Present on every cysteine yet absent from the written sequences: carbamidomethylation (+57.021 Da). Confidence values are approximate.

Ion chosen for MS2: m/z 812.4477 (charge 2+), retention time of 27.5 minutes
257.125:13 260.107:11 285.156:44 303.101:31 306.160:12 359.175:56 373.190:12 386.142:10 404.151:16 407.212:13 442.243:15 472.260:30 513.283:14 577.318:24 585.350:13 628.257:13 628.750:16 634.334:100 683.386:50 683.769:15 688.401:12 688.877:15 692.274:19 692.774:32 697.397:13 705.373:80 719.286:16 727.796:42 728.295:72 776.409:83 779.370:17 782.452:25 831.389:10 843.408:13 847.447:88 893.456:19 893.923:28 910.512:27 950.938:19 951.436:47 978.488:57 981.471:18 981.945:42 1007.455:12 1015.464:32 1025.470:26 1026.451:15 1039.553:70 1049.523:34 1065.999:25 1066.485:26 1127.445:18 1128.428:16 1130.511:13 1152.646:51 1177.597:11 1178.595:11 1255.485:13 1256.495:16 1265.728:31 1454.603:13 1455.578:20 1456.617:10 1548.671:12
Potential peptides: {"VMQLLEQVGLASHAK": 0.99}
Modified residues: none; Calculated monoisotopic mass: 1622.8814 Da; Precursor error: -0.3 ppm; Explained intensity: 26%; Cleavages seen: 9 of 14; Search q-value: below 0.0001; From protein: ABC transporter, ATP-binding protein (MXAN_2430, Q1D9M3); Position in protein: 132-146; Taxon: Myxococcus xanthus; Precursor neutral mass: 1622.881 Da
Explained peaks: {"1039.553": "y10", "359.175": "b3", "1152.646": "y11", "683.386": "y7", "285.156": "int. QVG", "1265.728": "y12", "472.260": "b4", "910.512": "y9", "782.452": "y8", "688.877": "y13-NH3++", "442.243": "y4", "513.283": "y5", "585.350": "b5", "697.397": "y13++", "373.190": "int. MQL"}

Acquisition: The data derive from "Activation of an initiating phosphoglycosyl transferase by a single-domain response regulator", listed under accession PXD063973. Sample origin: Myxococcus xanthus DK 1622. The sample: strain: DK1622 background; material: cells. Digested with trypsin. Measured on Orbitrap Exploris 480 (HCD).